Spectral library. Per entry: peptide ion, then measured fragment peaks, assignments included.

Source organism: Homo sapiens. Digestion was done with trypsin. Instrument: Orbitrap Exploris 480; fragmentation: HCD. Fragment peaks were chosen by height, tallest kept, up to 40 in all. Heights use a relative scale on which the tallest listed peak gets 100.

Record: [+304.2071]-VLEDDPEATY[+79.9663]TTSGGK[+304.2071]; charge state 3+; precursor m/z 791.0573
114.127 4
116.070 3
185.092 5
199.108 5 PE-CO internal
216.042 13 imm(Y(ph))
227.103 17 PE internal
230.170 4
298.140 6 PEA internal
299.079 5
305.214 4 whole tag
317.090 8 TY[+79.9663]-CO internal
327.074 5 TY[+79.9663]-H2O internal
345.085 14 TY[+79.9663] internal
381.177 7
398.111 7
404.282 15 b1+
428.121 10 TY[+79.9663]T-H2O internal
446.132 6 TY[+79.9663]T internal
451.319 7 y1+
487.261 11
508.340 17 y2+
517.366 10 b2+
542.778 3
551.783 5
565.362 36 y3+
628.820 3
637.825 4
646.408 9 b3+
652.394 35 y4+
753.441 19 y5+
761.435 13 b4+
854.489 18 y6+
858.451 9 b5-H2O+
875.459 4
876.461 100 b5+
1074.563 5 a7+
1097.518 5 y7+
1102.557 25 b7+
1173.594 18 b8+
1256.631 4 b9-H2O+
P(correct): 98%

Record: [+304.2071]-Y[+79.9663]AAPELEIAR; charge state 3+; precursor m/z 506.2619
101.071 17
112.087 8 imm(R-NH3)
114.128 10
136.076 100 imm(Y)
158.092 8 y1-NH3+
175.119 30 y1+
195.656 9
199.108 25 PE-CO internal
216.042 15 imm(Y(ph))
227.103 19 PE internal
243.134 8 EL internal
262.152 15
305.215 27 whole tag
308.144 12
327.680 13
328.182 21
330.655 10
359.240 16 y3+
372.173 12
373.184 8
386.171 27
390.210 15
390.304 31
405.230 9 y7-H2O++
414.235 27 y7++
418.299 62
442.273 8
488.283 32 y4+
503.294 9
548.244 30 b1+
581.362 17
591.286 18 a2+
601.367 55 y5+
619.281 59 b2+
662.323 16 a3+
690.318 55 b3+
712.398 17 y6-H2O+
730.409 40 y6+
746.323 10
827.461 22 y7+
P(correct): 99%

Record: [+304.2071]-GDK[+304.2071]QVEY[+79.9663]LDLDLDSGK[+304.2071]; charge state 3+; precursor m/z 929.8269
110.071 29
114.128 24
216.042 24 imm(Y(ph))
230.170 30
256.062 15
388.288 17
415.702 16
424.215 45
451.320 30 y1+
477.263 27 b2+
519.315 34 b4++
554.853 20
556.180 22
568.850 27 b5++
595.373 62 y3+
633.371 16 b6++
662.344 20
710.399 38 y4+
746.871 18
750.992 15
754.886 19 b7++
811.426 17 b8++
823.485 48 y5+
828.957 30
868.940 100 b9++
925.481 26 b10++
938.511 33 y6+
982.998 51 b11++
1044.975 25
1051.594 52 y7+
1166.623 26 y8+
1273.685 18
1276.688 20
1307.170 15
1313.667 15
1315.673 34
1317.594 19
1579.747 17
1824.623 17
1934.837 15
P(correct): 99%

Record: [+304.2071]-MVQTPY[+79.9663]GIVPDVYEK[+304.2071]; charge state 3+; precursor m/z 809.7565
110.309 10
114.127 14
120.081 9
136.075 10 imm(Y)
185.092 19 PD-CO internal
213.087 57 PD internal
216.042 12 imm(Y(ph))
305.215 14 whole tag
312.156 30 VPD internal
341.090 15 PY[+79.9663] internal
342.130 9
388.288 9
398.111 58 PY[+79.9663]G internal
408.243 9
436.254 18 b1+
451.319 46 y1+
483.200 21
511.195 18 PY[+79.9663]GI internal
527.791 28 y6++
535.323 17 b2+
572.265 21
572.768 30
577.326 12 y7++
580.362 41 y2+
582.268 9
610.264 20 PY[+79.9663]GIV internal
663.381 43 b3+
720.403 18
736.433 15 a4+
743.425 56 y3+
746.418 14 b4-H2O+
764.429 100 b4+
842.493 18 y4+
957.518 11 y5+
1054.573 64 y6+
1161.534 18 b7+
1274.614 9 b8+
1373.687 13 b9+
2008.761 10
2412.386 8
P(correct): 99%